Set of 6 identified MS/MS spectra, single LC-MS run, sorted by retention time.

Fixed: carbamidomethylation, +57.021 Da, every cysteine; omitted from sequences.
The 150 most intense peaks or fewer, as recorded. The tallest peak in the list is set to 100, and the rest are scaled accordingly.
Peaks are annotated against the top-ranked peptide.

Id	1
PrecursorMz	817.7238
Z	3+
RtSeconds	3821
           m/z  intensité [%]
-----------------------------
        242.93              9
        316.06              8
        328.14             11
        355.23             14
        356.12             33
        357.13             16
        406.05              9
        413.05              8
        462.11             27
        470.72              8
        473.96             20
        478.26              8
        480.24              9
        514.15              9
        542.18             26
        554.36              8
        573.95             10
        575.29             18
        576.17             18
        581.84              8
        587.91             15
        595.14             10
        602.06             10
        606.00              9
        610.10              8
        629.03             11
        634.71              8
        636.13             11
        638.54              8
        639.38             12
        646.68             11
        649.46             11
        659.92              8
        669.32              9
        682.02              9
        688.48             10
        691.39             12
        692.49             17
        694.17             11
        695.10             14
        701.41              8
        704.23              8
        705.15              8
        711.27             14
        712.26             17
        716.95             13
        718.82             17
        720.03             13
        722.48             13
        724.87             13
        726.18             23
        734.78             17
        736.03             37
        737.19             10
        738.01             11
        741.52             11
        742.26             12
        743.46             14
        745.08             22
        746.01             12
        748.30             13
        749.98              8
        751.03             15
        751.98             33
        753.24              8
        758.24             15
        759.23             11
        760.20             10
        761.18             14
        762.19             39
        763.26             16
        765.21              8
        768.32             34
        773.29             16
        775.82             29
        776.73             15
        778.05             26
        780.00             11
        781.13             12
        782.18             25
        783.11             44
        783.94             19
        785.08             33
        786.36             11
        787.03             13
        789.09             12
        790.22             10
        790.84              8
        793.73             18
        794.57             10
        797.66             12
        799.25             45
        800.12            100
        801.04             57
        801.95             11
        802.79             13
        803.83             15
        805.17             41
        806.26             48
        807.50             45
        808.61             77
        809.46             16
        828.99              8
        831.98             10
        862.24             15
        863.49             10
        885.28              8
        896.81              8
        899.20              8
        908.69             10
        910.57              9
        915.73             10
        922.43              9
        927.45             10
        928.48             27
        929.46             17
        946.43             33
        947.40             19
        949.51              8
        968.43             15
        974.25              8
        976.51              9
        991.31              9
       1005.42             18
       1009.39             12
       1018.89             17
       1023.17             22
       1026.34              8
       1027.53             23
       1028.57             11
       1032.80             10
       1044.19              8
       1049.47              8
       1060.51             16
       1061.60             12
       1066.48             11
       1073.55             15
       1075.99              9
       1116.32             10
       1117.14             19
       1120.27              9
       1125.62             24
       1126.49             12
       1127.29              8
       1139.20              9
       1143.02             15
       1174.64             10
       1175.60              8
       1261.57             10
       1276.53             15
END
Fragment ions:
- 406.05: y4
- 946.43: y10
- 1060.51: y11 +N
- 1276.53: y13 +SE
- 762.19: y15^2 +VF
- 1075.99: y21^2
- 1125.62: y22^2 +V
- 1027.53: b10
- 1174.64: b11 +F
- 1261.57: b12 +S
- 1023.17: b20^2
- 928.48: b9 or y10-H2O
- 947.40: y10 iso1
- 1028.57: b10 iso1
- 1061.60: y11 iso1
- 1175.60: b11 iso1
Sequence: SIVDPSTEVVFSENPDSAAVDSGK at M+1 - good
Precursor neutral mass: 2450.150 Da (M+1 peak)

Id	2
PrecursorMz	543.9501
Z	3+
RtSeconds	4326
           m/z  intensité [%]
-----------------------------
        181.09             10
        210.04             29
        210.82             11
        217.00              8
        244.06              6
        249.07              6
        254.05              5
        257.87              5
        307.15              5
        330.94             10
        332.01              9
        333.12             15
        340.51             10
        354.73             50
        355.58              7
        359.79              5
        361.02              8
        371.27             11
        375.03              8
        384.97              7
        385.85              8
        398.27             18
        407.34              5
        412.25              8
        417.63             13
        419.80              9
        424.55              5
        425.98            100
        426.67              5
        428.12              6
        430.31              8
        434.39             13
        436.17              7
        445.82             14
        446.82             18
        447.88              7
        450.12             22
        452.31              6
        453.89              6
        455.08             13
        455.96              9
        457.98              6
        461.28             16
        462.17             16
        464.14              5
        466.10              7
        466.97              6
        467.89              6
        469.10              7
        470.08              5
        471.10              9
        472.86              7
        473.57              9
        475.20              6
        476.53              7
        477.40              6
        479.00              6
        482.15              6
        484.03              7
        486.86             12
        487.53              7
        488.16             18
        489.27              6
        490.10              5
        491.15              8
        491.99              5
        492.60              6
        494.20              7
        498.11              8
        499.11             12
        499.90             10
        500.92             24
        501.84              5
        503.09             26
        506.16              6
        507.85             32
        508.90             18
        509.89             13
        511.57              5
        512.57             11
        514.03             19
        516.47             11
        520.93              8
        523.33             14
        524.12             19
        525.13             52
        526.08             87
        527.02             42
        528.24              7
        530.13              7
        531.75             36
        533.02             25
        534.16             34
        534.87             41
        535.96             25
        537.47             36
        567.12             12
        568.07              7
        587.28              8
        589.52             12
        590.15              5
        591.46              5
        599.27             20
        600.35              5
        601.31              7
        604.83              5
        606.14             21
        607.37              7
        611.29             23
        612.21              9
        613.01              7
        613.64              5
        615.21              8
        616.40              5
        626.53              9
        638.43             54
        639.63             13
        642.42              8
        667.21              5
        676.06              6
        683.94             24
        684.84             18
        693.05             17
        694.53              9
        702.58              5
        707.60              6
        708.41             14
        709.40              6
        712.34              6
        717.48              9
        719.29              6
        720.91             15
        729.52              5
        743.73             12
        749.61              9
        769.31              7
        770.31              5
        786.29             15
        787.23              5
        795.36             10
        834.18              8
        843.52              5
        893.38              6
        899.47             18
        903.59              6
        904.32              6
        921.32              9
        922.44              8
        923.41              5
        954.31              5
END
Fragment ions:
- 514.03: y4
- 611.29: y5 +P
- 708.41: y6 +P
- 354.73: y6^2
- 795.36: y7 +S
- 398.27: y7^2
- 693.05: y12^2
- 606.14: b5
- 719.29: b6 +I
- 834.18: b7 +D
- 417.63: b7^2
- 921.32: b8 +S
- 461.28: b8^2
- 537.47: precursor-H2O^3
- 612.21: y5 iso1
- 709.40: y6 iso1
Sequence: LMDFVIDSPPPELR at M+1 - firm
Precursor neutral mass: 1628.828 Da (M+1 peak)

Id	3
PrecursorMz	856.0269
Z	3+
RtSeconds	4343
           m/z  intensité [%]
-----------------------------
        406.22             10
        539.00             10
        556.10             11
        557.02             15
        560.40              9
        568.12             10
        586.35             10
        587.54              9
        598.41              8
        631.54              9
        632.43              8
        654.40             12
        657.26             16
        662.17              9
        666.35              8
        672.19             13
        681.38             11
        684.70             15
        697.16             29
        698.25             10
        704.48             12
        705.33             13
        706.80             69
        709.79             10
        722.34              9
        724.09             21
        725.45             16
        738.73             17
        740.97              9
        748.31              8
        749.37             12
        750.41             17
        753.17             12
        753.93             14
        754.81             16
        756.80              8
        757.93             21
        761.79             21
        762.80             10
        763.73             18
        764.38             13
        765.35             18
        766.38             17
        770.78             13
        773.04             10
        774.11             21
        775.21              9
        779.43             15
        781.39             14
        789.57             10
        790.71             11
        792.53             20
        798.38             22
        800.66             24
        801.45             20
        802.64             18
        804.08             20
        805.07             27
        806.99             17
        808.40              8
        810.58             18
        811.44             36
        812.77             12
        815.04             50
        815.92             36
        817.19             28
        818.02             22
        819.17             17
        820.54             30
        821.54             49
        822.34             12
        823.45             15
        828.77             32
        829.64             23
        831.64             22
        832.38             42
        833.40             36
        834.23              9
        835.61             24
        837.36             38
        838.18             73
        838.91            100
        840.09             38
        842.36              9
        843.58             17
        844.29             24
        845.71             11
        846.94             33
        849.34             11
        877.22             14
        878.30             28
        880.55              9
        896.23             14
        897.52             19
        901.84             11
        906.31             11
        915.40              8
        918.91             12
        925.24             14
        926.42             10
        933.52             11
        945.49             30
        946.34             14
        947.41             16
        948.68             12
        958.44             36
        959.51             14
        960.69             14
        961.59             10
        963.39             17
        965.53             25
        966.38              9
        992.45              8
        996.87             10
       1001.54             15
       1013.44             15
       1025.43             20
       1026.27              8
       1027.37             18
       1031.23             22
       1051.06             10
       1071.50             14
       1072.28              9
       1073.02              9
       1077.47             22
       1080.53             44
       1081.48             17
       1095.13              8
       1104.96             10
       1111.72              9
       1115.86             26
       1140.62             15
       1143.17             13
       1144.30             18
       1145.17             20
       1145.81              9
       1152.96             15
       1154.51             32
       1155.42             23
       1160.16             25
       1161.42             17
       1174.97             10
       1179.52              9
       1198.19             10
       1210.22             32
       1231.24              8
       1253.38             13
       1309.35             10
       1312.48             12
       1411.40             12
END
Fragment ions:
- 406.22: y4
- 781.39: y7 +EFV
- 1025.43: y9 +ED
- 1154.51: y10 +E
- 792.53: y14^2
- 838.18: b7
- 925.24: b8 +S
- 1312.48: b12
- 1080.53: b19^2
- 1210.22: b22^2 +AGM
- 926.42: b8 iso1
- 1026.27: y9 iso1
- 1155.42: y10 iso1
Sequence: IMDDFDTSGNDTVEEDEFVAGMK at M+1 - good
Precursor neutral mass: 2565.059 Da (M+1 peak)

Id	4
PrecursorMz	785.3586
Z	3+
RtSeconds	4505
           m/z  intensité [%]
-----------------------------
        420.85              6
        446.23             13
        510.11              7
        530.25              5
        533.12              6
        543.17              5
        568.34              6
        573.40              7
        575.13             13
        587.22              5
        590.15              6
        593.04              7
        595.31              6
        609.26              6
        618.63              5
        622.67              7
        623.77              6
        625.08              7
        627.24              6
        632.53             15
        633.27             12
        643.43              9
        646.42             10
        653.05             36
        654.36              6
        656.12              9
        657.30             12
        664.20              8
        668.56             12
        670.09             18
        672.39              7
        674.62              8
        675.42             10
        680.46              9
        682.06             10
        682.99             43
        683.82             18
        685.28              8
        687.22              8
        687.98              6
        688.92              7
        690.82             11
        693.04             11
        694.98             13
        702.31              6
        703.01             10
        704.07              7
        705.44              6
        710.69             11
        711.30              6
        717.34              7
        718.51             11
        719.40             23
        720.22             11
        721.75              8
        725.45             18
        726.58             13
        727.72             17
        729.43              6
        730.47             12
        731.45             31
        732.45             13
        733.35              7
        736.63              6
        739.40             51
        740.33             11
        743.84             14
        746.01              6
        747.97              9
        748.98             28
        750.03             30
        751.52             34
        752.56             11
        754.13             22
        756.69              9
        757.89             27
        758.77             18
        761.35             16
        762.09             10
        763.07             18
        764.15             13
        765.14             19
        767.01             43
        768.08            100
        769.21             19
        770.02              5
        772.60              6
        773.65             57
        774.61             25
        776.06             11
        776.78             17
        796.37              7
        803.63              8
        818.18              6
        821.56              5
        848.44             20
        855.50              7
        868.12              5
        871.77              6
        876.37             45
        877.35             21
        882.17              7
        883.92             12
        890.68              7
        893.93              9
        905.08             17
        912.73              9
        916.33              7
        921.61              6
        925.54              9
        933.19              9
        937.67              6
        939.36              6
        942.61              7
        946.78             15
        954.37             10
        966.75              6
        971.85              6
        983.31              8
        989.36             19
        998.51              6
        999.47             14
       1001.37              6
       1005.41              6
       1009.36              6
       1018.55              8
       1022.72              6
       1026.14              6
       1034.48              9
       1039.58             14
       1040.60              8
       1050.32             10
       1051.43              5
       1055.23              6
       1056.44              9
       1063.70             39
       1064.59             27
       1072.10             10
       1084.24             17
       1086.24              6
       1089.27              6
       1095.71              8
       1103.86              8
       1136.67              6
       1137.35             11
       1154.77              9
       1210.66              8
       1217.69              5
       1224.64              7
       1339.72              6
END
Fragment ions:
- 446.23: y4
- 575.13: y5 +E
- 646.42: y6 +A
- 761.35: y7 +D
- 876.37: y8 +D
- 989.36: y9 +I
- 668.56: y12^2 +AQM[Oxidation]
- 750.03: y13^2 +Y
- 999.47: y18^2
- 1063.70: y20^2 +GA
- 627.24: b7
- 1018.55: b10 +NNY
- 1217.69: b12 +AQ
- 682.99: b13^2 +M[Oxidation]
- 739.40: b14^2 +I
- 954.37: b18^2
- 1039.58: b20^2 +GL
- 877.35: y8 iso1
Sequence: NLGAGDVNNYAQM[Oxidation]IDDAEGLEK at M+1 - good
Precursor neutral mass: 2353.054 Da (M+1 peak)

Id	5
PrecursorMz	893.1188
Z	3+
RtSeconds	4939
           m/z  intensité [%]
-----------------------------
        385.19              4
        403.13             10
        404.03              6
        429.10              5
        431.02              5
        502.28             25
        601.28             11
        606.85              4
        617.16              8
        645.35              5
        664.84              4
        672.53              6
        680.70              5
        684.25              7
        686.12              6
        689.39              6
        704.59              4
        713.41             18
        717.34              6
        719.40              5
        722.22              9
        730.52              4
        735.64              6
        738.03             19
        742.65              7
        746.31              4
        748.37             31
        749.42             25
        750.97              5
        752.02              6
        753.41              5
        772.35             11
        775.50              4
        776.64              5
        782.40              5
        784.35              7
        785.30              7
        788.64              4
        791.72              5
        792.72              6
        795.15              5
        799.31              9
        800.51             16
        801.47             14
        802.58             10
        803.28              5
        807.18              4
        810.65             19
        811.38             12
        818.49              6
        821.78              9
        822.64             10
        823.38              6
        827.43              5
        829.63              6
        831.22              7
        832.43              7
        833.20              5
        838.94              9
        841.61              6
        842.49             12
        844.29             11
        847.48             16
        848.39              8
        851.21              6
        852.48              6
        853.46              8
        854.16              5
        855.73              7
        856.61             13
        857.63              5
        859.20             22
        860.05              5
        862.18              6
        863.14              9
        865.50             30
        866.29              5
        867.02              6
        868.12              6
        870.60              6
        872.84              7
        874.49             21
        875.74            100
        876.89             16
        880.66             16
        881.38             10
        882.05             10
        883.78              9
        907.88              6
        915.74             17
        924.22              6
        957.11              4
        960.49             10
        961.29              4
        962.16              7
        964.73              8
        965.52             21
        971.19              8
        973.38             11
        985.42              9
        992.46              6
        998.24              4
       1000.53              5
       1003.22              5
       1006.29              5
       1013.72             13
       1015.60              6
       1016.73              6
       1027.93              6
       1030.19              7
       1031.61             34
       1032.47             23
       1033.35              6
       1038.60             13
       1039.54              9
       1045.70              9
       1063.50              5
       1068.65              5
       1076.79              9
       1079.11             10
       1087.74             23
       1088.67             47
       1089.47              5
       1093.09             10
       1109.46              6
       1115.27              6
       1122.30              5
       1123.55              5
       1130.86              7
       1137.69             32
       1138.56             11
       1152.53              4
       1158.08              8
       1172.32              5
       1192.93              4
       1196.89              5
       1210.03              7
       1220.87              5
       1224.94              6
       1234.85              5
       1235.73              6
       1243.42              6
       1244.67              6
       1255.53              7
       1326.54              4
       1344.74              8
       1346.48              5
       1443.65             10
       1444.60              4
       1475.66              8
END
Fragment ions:
- 403.13: y3 +QQK
- 502.28: y4 +V
- 601.28: y5 +V
- 748.37: y6 +F
- 847.48: y7 +V
- 645.35: b6
- 1031.61: b10
- 1443.65: b14
- 722.22: b14^2
- 915.74: b18^2
- 1038.60: b20^2 +VF
- 1137.69: b22^2 +VV
- 713.41: b14-H2O^2
- 1079.11: b21-H2O^2
- 859.20: y16^2 or b17^2
- 960.49: y8 or b9
- 848.39: y7 iso1
- 1032.47: b10 iso1
- 1444.60: b14 iso1
Sequence: ITFPGEADEAPDTVTGDIVFVVQQK at M+1 - firm
Precursor neutral mass: 2676.335 Da (M+1 peak)

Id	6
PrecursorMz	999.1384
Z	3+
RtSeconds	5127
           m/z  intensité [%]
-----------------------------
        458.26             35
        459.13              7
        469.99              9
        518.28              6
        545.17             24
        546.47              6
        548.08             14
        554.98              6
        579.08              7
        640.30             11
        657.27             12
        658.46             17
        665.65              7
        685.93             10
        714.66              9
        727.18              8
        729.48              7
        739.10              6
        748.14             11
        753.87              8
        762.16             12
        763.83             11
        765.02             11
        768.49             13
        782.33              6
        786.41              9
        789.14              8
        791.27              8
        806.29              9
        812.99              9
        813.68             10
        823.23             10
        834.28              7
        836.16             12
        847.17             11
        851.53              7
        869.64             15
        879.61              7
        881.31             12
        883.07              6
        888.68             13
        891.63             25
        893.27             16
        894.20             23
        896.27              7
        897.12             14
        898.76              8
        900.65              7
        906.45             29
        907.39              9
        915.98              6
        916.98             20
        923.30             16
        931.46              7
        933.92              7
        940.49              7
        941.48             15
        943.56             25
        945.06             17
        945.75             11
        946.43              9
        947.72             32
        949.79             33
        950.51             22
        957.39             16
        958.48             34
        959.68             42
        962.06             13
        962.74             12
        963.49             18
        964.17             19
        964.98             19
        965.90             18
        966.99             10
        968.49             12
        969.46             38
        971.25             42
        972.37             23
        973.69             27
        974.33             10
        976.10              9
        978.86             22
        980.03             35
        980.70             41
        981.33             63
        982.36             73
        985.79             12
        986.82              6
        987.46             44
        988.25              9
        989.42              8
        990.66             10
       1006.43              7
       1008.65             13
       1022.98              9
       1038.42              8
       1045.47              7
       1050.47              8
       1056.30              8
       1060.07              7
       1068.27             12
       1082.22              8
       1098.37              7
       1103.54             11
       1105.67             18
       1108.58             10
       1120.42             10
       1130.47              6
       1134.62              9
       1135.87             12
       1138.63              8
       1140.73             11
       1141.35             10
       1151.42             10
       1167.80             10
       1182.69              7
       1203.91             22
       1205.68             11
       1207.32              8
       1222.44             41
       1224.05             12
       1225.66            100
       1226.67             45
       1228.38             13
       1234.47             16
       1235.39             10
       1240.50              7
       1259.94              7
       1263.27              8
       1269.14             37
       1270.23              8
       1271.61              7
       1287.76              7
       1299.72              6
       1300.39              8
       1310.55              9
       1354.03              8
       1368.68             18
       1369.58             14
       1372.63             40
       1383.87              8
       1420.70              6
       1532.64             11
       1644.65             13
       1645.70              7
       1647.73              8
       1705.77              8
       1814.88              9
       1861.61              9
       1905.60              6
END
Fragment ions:
- 458.26: y4
- 545.17: y5 +S
- 658.46: y6 +L
- 786.41: y7 +Q
- 949.79: y8 +Y
- 1006.43: y9 +G
- 1134.62: y10 +Q
- 968.49: b9
- 1368.68: b13
- 1644.65: b15 +YI
- 823.23: b15^2
- 1225.66: b22^2
- 1269.14: b23^2 +S
- 950.51: b9-H2O
- 1108.58: b11-H2O
- 940.49: a9
- 459.13: y4 iso1
- 1369.58: b13 iso1
- 1645.70: b15 iso1
Sequence: YLGGIEDGYSALEYIDTQGYQLSPDAR at M+1 - good
Precursor neutral mass: 2994.393 Da (M+1 peak)

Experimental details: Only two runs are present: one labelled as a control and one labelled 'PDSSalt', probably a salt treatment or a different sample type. Digestion protease: trypsin. Fragment ions were generated by CID. MS2 resolution: low (0.5 m/z tolerance).